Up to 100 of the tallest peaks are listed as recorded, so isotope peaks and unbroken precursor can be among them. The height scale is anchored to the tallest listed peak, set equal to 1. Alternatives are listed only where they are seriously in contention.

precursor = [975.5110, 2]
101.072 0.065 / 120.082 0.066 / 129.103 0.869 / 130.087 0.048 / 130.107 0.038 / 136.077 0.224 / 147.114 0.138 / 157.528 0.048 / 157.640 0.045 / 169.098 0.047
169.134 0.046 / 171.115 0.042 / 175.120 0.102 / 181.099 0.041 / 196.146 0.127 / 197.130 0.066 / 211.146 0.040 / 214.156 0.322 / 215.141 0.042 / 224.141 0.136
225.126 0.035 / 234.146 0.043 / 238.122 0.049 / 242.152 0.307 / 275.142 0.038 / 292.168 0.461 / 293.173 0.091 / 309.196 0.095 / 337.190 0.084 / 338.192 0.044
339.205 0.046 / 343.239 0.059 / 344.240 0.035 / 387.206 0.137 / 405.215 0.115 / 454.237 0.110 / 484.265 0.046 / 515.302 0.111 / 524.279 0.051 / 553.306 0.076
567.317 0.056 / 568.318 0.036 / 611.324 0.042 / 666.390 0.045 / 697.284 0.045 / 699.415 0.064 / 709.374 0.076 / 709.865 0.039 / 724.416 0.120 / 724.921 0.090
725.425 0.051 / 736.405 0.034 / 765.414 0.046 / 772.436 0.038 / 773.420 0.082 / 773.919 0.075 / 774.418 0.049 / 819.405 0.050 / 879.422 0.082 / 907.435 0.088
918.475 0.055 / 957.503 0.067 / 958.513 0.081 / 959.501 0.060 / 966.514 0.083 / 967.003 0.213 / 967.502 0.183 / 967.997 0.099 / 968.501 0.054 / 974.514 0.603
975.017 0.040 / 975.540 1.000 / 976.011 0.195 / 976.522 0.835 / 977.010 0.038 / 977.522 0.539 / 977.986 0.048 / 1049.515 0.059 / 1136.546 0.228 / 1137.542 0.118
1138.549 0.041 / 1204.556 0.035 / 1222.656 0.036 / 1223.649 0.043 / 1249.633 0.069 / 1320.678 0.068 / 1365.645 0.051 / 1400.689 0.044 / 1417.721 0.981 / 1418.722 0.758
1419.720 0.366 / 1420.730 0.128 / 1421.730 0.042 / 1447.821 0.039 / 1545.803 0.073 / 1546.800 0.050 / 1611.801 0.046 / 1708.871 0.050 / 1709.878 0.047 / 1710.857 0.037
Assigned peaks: 175.120 y1 | 819.405 y7 | 918.475 y8 | 1049.515 y9 | 1136.546 y10 | 1249.633 y11 | 1320.678 y12 | 1417.721 y13 | 709.374 y13²⁺ | 1545.803 y14 | 773.420 y14²⁺ | 1708.871 y15 | 242.152 b2 | 405.215 b3 | 1400.689 y13-NH3 | 224.141 b2-H2O | 225.126 b2-NH3 | 387.206 b3-H2O | 515.302 b4-H2O | 101.072 a1 | 214.156 a2 | 966.514 parent-H2O²⁺ | 967.003 parent-NH3²⁺ | 169.098 internal PA | 292.168 internal YK | 136.077 immonium Y | 293.173 internal YK iso1 | 773.919 y14²⁺ iso1 | 774.418 y14²⁺ iso2 | 967.502 parent-NH3²⁺ iso1 | 967.997 parent-NH3²⁺ iso2 | 968.501 parent-NH3²⁺ iso3 | 1137.542 y10 iso1 | 1138.549 y10 iso2 | 1418.722 y13 iso1 | 1419.720 y13 iso2 | 1420.730 y13 iso3 | 1546.800 y14 iso1 | 1709.878 y15 iso1
Top candidate: QIYKPAISMVNSQEVSR (0.99)
PTMs: none
Monoisotopic mass: 1949.0040 Da
Precursor error: +1.7 ppm
Explained intensity: 47%
Organism: Candida albicans
Residues the ladder does not order: Q1-I2, N11-S16

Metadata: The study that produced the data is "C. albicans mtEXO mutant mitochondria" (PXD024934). Organism of origin: Candida albicans. Proteins were subjected to digestion with trypsin. Data were collected with HCD fragmentation on LTQ Orbitrap Elite.